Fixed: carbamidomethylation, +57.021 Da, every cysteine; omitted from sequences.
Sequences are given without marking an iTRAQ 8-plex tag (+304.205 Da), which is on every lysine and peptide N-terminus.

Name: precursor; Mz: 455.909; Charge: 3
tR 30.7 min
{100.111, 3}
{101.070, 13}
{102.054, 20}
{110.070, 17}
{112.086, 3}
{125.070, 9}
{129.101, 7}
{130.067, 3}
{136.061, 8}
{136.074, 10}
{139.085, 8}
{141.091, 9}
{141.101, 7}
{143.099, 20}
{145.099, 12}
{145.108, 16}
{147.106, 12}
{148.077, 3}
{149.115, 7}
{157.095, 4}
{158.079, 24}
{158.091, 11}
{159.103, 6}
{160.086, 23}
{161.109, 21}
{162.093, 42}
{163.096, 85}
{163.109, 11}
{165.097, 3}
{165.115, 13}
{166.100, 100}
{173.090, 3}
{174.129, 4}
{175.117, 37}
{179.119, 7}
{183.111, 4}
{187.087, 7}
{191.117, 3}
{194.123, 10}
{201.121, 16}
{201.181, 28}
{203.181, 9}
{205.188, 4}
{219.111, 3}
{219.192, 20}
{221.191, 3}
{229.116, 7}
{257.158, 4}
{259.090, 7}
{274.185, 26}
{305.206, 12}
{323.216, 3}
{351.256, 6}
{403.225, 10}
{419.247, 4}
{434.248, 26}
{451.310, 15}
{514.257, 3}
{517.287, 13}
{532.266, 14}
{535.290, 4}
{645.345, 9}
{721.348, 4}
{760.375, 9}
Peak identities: 102.054 immonium E | 112.086 immonium R-NH3 | 158.091 y_1-NH3 | 175.117 y_1 | 257.158 y_2-NH3 | 274.185 y_2 | 403.225 y_3 | 434.248 b_1 | 514.257 y_4-H2O | 517.287 b_2-H2O | 532.266 y_4 | 535.290 b_2 | 645.345 y_5 | 760.375 y_6
Peptide: ETADLEEVR (prob. 0.99)
Modified residues: only the fixed ones
Chemical formula: C50[13C]7H96N15[15N]O22
Monoisotopic mass: 1364.7090 Da
Backbone bonds with an ion: 8 of 8
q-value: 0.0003
From protein: Heat shock 70 kDa protein cognate 5 (Hsc70-5, P29845)
Position in protein: 626-634
Neutral mass: 1364.705 Da
Residues whose order the peaks leave open: none

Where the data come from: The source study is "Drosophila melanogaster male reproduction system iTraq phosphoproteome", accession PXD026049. Species of origin: Drosophila melanogaster. The study asks how Wolbachia (wMel) infection changes the phosphoproteome of the male reproductive system of Drosophila melanogaster, in relation to spermatogenesis. Male reproductive systems from Wolbachia-infected flies and uninfected (Wolbachia-free) flies were compared in three biological replicates each using iTRAQ labelling and phosphopeptide enrichment. Conditions of this sample: material: male reproductive system (testis, accessory gland, ejaculatory duct, ejaculatory bulb); extract: TiO2 phosphopeptide enrichment; mixed conditions: Wolbachia wMel-infected and uninfected males, 3 replicates each. The peptides result from digestion with trypsin. Mass spectrometer Q Exactive HF, fragmentation HCD.